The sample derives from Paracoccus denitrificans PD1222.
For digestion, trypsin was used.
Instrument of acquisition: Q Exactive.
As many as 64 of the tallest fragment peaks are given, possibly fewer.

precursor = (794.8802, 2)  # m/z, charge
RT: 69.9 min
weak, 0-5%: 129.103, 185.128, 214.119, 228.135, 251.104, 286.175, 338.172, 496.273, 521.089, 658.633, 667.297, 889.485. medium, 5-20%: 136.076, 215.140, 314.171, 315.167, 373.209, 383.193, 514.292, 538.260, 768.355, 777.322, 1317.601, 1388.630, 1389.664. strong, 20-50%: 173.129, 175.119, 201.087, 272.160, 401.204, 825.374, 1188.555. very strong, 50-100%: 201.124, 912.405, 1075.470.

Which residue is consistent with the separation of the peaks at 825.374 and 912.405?
A residue mass of 87.032, that of serine (S), matches the observed gap of 87.031.

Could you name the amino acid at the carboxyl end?
The residue is arginine (R).

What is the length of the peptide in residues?
A total of 14 residues.

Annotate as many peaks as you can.
y1 = 175.119 | y4 = 538.260 | y6 = 768.355 | y7 = 825.374 | y8 = 912.405 | y9 = 1075.470 | y10 = 1188.555 | y11 = 1317.601 | y12 = 1388.630 | b2 = 201.124 | b3 = 272.160 | b4 = 401.204 | b5 = 514.292 | b4-H2O = 383.193 | b5-H2O = 496.273 | a2 = 173.129 | a4 = 373.209 | internal-LA = 185.128 | internal-AE = 201.087 | internal-YS = 251.104 | internal-LAE = 314.171 | Imm-Y = 136.076

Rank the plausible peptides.
1. SLAEIYSGTEFTDR [99%]